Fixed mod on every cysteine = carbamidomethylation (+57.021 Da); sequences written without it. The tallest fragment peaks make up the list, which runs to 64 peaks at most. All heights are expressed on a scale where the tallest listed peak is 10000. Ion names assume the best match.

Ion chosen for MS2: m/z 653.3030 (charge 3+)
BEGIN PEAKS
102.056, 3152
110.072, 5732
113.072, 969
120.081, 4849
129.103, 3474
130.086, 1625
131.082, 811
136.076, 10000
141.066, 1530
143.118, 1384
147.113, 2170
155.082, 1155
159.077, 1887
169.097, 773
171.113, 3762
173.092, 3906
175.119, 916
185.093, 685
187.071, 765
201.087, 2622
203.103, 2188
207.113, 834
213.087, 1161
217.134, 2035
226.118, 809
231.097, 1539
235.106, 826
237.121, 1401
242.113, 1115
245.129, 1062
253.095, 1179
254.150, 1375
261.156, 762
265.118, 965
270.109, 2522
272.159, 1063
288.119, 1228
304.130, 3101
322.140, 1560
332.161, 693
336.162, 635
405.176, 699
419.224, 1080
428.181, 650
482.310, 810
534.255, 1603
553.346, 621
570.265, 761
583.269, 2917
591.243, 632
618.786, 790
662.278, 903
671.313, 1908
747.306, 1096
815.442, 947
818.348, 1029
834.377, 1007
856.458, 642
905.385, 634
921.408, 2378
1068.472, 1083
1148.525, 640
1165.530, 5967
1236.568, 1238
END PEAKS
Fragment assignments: 102.056: immonium E | 110.072: immonium H | 120.081: immonium F | 129.103: y1-H2O | 130.086: y1-NH3 | 131.082: y2(2+) | 136.076: immonium Y | 141.066: internal GT-H2O | 143.118: a2 | 147.113: y1 | 159.077: internal GT | 169.097: internal AP | 171.113: b2 | 187.071: internal EG | 203.103: internal TE-CO | 207.113: internal YA-CO | 213.087: internal TE-H2O | 217.134: internal PF-CO | 231.097: internal TE | 235.106: internal YA | 245.129: internal PF | 253.095: internal HD | 254.150: b3-H2O | 261.156: y2 | 265.118: internal TY | 270.109: internal GTE-H2O | 272.159: b3 | 288.119: internal GTE | 304.130: internal GTY-H2O | 322.140: internal GTY | 332.161: internal YAP | 336.162: y6(2+) | 419.224: y4 | 534.255: y5 | 583.269: y10(2+) | 618.786: y11(2+) | 671.313: y6 | 747.306: internal PFSYHD | 834.377: y7 | 921.408: y8 | 1068.472: y9 | 1165.530: y10 | 1236.568: y11
ID: IGTEGTYAPFSYHDASNK (very high, 99%)
Modifications: none; Elemental formula: C87H124N22O30; Calculated mass: 1956.8854 Da; Bonds covered: 12 of 17; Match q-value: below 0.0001; Protein match: ABC transporter, phosphonate, periplasmic substrate-binding protein (L490_2302, A0ABR4REC7); Location: 39-56; Protein's organism: Bordetella bronchiseptica; Neutral mass: 1956.887 Da; Order not fixed by the main ion series: I1-G2, E4-Y7, A15-S16

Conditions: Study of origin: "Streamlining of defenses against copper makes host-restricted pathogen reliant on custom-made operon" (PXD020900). Species: Bordetella bronchiseptica. The sample: material: cells; medium: Stainer-Scholte medium. The protease used was trypsin. Spectra were acquired on Q Exactive.